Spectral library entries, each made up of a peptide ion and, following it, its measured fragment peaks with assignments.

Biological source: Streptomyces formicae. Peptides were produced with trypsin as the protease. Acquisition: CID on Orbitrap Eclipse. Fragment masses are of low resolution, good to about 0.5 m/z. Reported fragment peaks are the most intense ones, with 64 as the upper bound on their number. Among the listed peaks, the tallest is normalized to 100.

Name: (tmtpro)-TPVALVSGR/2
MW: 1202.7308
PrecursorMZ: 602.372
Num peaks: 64
257.07 4
362.26 8
378.24 5 a1
388.21 3
393.70 5
406.26 37 b1
415.25 3
450.23 5
450.68 4
451.36 41
452.34 8
455.21 3
478.66 4
528.72 8
533.42 5
542.31 5
542.92 30
543.38 10
550.41 19
551.23 6
551.66 9
567.74 6
575.98 5
578.61 6
580.41 27
584.27 8 b3-H2O or y6-H2O
584.94 6
585.37 6
592.31 23
592.80 32
593.37 100 p-H2O(2+)
593.93 11
594.42 5
621.48 22
622.48 12
627.88 19
628.37 41
628.83 10
673.49 10 b4
677.71 54
678.35 13
720.66 4
721.41 7
786.56 13 b5
798.48 63 y8
799.54 8 y8+i
817.67 3
834.41 3
835.33 4
885.53 15 b6
899.60 5
946.60 4
947.60 26
972.64 3 b7
974.61 7
1029.69 4 b8
1042.60 7
1043.68 46
1044.62 17
1045.62 25
1046.64 36
1047.60 30
1048.58 50
1049.62 28
Chance of being right: 99%

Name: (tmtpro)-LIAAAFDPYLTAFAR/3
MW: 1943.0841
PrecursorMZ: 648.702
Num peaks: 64
246.13 11 y2
263.04 10
334.14 15
337.23 37
372.74 65
373.25 33
373.74 7
393.26 29 y3
394.22 8 y3+i
405.17 8
446.27 45 y4-H2O
446.87 31
464.26 27 y4
465.24 9 y4+i
469.74 100 y8(2+)
470.33 99
503.75 9
504.26 11 b7(2+)
527.25 28 y9(2+)
527.90 25
531.42 12 b2
552.30 13 b8(2+)
552.91 16
565.32 38 y5
566.32 17 y5+i
600.83 20 y10(2+)
601.35 24
602.37 30 b3
603.36 11 b3+i
634.35 12 b9(2+)
636.90 12
673.43 59 b4
674.45 23 b4+i
678.44 14 y6
679.45 9
690.32 15
690.90 34 b10(2+)
740.88 18 b11(2+)
741.43 31
744.50 90 b5
745.52 43 b5+i
767.36 24
767.89 48
768.49 12
776.87 9
841.48 10 y7
850.03 12 b13(2+)
850.53 16
850.97 10
885.95 14 b14(2+)
886.44 8
891.60 18 b6
892.60 12 b6+i
938.50 99 y8
939.50 87
940.49 20
1006.64 58 b7
1007.56 49
1008.63 9
1053.53 47 y9
1054.52 35 y9+i
1055.46 8
1200.53 11 y10
1201.55 15
Chance of being right: 99%

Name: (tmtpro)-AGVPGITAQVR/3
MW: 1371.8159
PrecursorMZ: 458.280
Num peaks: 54
175.05 3 y1
240.16 3
268.17 1
274.15 3 y2
287.75 6 y5(2+)
315.15 2
336.24 1
343.65 6 b5(2+)
344.17 3
351.11 1
356.71 1
369.19 4
370.25 1
386.25 10
386.82 2
400.23 25 b6(2+)
400.77 7
402.23 8 y3
412.22 12 y8-H2O(2+)
412.74 4
420.41 9
421.24 100 y8(2+)
421.75 31
422.30 2
433.27 3 b2
441.90 7 b7-H2O(2+)
449.23 2
450.77 8 b7(2+)
451.24 3
452.21 9 p-H2O(3+)
473.19 14 y4
474.25 2 y4+i
477.28 8 b8-H2O(2+)
477.82 2
486.31 2 b8(2+)
518.34 1
531.25 3
531.91 2
532.34 73 b3
533.31 11 b3+i
550.29 1
568.35 1
574.34 30 y5
575.31 8 y5+i
599.87 4 b10(2+)
600.37 2
608.67 1
660.44 1
686.39 10 b5
687.40 4
744.47 3 y7
799.48 3 b6
841.34 1
841.65 1
Chance of being right: 99%

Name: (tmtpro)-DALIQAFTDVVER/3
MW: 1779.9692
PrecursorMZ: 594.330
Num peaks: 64
304.16 16 y2
355.02 6
356.08 10
359.18 42
359.72 8 y6(2+)
403.17 17 y3
423.28 37 b5(2+)
423.88 8
424.32 5
444.27 4
450.29 5
451.26 6
452.30 5
458.43 6
458.75 100 b6(2+)
459.29 33
459.78 7
475.33 6
495.22 5
502.49 20
507.49 9
520.76 8
523.81 17
529.74 9
532.30 30 b7(2+)
532.78 52
533.32 11
538.24 84
544.76 8
545.13 7
551.35 11
558.82 12
566.26 8
576.26 25
577.21 13
580.25 7
582.72 48 b8(2+)
583.29 13
585.23 7
604.37 58 b3
605.40 8 b3+i
617.34 28 y5
618.33 7 y5+i
640.39 7 b9(2+)
689.86 25 b10(2+)
690.44 11
717.43 38 b4
718.37 52 y6
719.31 11 y6+i
739.38 33 b11(2+)
739.91 18
803.89 13 b12(2+)
804.38 7
813.46 6
845.51 15 b5
847.38 10
865.46 43 y7
866.42 13 y7+i
916.57 10 b6
918.49 10 y8-H2O
936.44 24 y8
937.35 8 y8+i
1064.48 9 y9
1075.52 5
Chance of being right: 99%